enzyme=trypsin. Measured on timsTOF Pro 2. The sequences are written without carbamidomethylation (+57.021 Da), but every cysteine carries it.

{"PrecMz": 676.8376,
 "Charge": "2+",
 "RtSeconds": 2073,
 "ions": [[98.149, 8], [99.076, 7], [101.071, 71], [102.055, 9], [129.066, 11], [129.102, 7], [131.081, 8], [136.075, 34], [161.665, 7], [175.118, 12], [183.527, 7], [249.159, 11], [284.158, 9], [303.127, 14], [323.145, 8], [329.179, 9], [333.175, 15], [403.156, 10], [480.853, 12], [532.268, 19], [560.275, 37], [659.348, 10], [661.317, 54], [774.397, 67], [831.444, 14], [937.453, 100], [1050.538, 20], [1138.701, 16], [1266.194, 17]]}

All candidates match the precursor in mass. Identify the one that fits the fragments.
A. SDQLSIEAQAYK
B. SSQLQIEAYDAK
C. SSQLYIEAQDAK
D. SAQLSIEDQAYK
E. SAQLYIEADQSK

C, which is SSQLYIEAQDAK.

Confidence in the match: secure
Peak labels: 101.07 is Imm-Q, 102.06 is Imm-E, 129.10 is y1-H2O, 136.08 is Imm-Y, 303.13 is b3, 329.18 is internal-SQL, 333.18 is y3, 532.27 is y5, 661.32 is y6, 774.40 is y7, 937.45 is y8, 1050.54 is y9